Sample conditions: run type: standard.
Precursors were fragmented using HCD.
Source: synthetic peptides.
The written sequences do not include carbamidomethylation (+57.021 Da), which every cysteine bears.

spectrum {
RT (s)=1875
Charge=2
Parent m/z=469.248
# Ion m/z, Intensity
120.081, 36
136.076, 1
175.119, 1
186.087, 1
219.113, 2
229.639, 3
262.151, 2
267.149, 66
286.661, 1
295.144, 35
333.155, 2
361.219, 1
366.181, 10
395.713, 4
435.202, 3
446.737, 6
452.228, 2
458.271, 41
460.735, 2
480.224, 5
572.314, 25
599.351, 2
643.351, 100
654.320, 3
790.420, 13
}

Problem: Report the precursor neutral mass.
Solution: 936.481 Da, calculated as (m/z − 1.00728) × 2.

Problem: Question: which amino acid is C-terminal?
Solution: Residue: arginine (R).

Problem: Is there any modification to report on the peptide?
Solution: Nope.

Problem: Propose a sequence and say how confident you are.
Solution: FFANPVSR
P(correct): 0.99

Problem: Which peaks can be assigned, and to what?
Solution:
imm(F): 120.08
y1: 175.12
internal-AN: 186.09
internal-FA: 219.11
y4++: 229.64
y2: 262.15
a2: 267.15
y5++: 286.66
b2: 295.14
internal-FAN: 333.16
y3: 361.22
b3: 366.18
y7++: 395.71
a4: 452.23
y4: 458.27
prec-NH3++: 460.74
b4: 480.22
y5: 572.31
y6: 643.35
y7: 790.42

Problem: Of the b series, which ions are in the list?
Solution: b2, b3 and b4.

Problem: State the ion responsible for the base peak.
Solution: m/z 643.351 is due to y6, that is, the last 6 residues (ANPVSR), charge 1+.